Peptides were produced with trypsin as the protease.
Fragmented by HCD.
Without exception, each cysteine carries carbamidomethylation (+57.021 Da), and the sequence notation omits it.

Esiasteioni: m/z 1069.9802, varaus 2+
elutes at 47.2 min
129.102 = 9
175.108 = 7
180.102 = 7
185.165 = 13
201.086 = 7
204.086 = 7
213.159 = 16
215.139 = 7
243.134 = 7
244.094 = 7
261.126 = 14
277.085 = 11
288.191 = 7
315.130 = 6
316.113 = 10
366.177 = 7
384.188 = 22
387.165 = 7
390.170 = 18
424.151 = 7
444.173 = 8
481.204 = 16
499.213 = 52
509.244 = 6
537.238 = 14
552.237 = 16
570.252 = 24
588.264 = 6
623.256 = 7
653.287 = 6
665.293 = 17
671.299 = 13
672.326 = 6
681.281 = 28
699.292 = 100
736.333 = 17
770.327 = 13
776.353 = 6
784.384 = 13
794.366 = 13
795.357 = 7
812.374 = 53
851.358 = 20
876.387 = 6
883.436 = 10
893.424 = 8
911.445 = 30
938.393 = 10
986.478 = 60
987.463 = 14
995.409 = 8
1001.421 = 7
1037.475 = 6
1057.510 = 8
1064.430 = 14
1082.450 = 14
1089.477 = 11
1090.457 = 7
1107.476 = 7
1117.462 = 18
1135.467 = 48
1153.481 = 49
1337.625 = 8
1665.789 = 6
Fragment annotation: y2 at 175.108 | y3 at 288.191 | y10 at 986.478 | y11 at 1057.510 | b2 at 261.126 | b3 at 390.170 | b4 at 537.238 | b5 at 665.293 | b6 at 736.333 | b7 at 851.358 | b8 at 938.393 | b9 at 995.409 | b10 at 1082.450 | b11 at 1153.481 | b10-H2O at 1064.430 | b11-CH4SO at 1089.477 | b11-H2O at 1135.467 | a4 at 509.244 | int(QAD) at 315.130 | int(DAE) at 316.113 | int(PGTQ) at 384.188 | int(M(ox)EF) at 424.151 | int(QDAE) at 444.173 | int(PGTQD) at 499.213 | int(PGTQDA) at 570.252
Shortlist:
  LM(ox)EFQADSGSAPGTQDAEIVG (high, 99%)
Elemental formula: C89H139N23O36S | Mass error: -0.7 ppm | Cleavages seen: 12 of 20 | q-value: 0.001 | Measured neutral mass: 2137.946 Da | Order not shown by the fragments: L1-M2, P12-E18, V20-G21